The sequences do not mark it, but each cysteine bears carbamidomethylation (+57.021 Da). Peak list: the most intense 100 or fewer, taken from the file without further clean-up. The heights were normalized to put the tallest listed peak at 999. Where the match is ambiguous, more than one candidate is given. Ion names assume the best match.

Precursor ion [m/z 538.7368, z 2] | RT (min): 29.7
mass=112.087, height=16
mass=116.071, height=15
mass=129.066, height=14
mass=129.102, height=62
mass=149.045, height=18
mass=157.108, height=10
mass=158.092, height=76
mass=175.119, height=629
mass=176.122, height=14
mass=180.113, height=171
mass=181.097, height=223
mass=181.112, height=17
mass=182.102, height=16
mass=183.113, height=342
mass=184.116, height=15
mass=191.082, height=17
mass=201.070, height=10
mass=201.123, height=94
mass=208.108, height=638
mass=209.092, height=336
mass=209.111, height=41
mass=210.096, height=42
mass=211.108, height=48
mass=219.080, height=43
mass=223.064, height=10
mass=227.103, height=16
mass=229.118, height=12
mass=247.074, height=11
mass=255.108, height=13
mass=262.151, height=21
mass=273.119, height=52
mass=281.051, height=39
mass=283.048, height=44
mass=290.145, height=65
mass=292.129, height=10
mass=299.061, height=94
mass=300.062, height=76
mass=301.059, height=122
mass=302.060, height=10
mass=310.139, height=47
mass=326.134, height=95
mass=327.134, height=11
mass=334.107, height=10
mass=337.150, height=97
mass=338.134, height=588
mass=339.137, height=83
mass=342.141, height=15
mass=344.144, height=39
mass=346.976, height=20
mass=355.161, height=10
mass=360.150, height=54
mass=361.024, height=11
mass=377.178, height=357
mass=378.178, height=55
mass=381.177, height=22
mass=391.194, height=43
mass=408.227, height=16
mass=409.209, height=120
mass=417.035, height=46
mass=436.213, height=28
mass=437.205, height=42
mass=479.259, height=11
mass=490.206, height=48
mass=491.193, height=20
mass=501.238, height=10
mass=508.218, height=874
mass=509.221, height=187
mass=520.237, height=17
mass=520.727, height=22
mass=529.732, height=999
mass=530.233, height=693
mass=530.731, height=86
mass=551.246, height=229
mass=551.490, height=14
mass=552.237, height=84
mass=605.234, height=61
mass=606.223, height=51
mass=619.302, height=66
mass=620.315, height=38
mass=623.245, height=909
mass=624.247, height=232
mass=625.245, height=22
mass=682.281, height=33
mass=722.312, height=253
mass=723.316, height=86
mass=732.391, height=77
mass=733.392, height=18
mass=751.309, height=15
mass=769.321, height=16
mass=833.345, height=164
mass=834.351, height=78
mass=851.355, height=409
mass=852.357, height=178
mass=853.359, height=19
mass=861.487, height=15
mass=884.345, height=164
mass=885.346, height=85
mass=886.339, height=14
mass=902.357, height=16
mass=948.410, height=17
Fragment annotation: 175.119 y1 +R, 290.145 y2 +D, 377.178 y3 +S, 508.218 y4 +M, 623.245 y5 +D, 722.312 y6 +V, 851.355 y7 +E, 948.410 y8 +P, 355.161 b3 +QPE, 902.357 b8, 157.108 y1-H2O, 158.092 y1-NH3, 273.119 y2-NH3, 360.150 y3-NH3, 490.206 y4-H2O, 491.193 y4-NH3, 605.234 y5-H2O, 606.223 y5-NH3, 833.345 y7-H2O, 208.108 b2-H2O, 209.092 b2-NH3, 337.150 b3-H2O, 338.134 b3-NH3, 437.205 b4-NH3, 551.246 b5-H2O, 682.281 b6-H2O, 769.321 b7-H2O, 884.345 b8-H2O, 529.732 precursor-H2O++, 201.070 int(MS-H2O), 201.123 int(EV-CO), 211.108 int(EV-H2O), 219.080 int(MS), 227.103 int(PE), 229.118 int(EV), 247.074 int(DM), 326.134 int(EVD-H2O), 334.107 int(DMS), 344.144 int(EVD), 112.087 imm(R-NH3), 176.122 y1 iso1, 209.111 b2-H2O iso1, 210.096 b2-NH3 iso1, 327.134 int(EVD-H2O) iso1, 339.137 b3-NH3 iso1, 378.178 y3 iso1, 509.221 y4 iso1, 530.233 precursor-H2O++ iso1, 530.731 precursor-H2O++ iso2, 624.247 y5 iso1, 625.245 y5 iso2, 723.316 y6 iso1, 834.351 y7-H2O iso1, 852.357 y7 iso1, 853.359 y7 iso2, 885.346 b8-H2O iso1
Top candidate: QPEVDMSDR (99%)
Formula: C42H69N13O18S | Precursor mass error: -1.3 ppm | Bond coverage: 8 of 8 | Species: Homo sapiens | Residues whose order the peaks leave open: none

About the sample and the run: The material is from Homo sapiens. Fragmentation was carried out by HCD.